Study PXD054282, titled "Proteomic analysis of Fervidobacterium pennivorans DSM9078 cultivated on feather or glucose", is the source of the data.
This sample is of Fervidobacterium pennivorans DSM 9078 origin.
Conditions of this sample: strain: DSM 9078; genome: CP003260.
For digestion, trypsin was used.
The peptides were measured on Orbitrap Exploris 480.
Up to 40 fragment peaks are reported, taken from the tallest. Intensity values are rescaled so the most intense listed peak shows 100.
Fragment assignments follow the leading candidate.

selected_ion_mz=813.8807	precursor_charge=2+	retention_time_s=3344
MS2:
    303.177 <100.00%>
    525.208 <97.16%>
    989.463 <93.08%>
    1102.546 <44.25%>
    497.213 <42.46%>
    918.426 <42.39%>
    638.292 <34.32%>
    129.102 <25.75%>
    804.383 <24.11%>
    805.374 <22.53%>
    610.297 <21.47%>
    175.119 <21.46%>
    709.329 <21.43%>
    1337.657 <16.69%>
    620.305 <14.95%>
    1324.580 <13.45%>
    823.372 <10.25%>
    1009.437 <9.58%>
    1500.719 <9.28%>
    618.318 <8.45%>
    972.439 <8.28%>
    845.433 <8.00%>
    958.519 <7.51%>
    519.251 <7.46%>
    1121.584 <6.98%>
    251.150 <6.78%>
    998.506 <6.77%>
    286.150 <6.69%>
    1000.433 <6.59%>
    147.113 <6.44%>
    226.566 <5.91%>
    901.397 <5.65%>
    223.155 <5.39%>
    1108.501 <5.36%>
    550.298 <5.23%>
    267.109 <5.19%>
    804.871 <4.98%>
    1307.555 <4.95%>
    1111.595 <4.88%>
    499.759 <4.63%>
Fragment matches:
175.119: y1
303.177: y2
519.251: y4
618.318: y5
804.383: y7
918.426: y8
989.463: y9
1102.546: y10
620.305: y11²⁺
525.208: b4
638.292: b5
709.329: b6
823.372: b7
1009.437: b9
1108.501: b10
1324.580: b12
286.150: y2-NH3
901.397: y8-NH3
972.439: y9-NH3
1307.555: b12-NH3
497.213: a4
610.297: a5
804.871: precursor-H2O²⁺
223.155: HL-CO internal
251.150: HL internal
267.109: EH internal
Matches:
1. [-17.0265]-QFEHLANGEVTDQR (confident, 99%)
Modified residues: cyclisation to pyroglutamate on the N-terminus
Protein's organism: Fervidobacterium pennivorans
Residues the ladder does not order: Q1-E3, G8-E9, T11-D12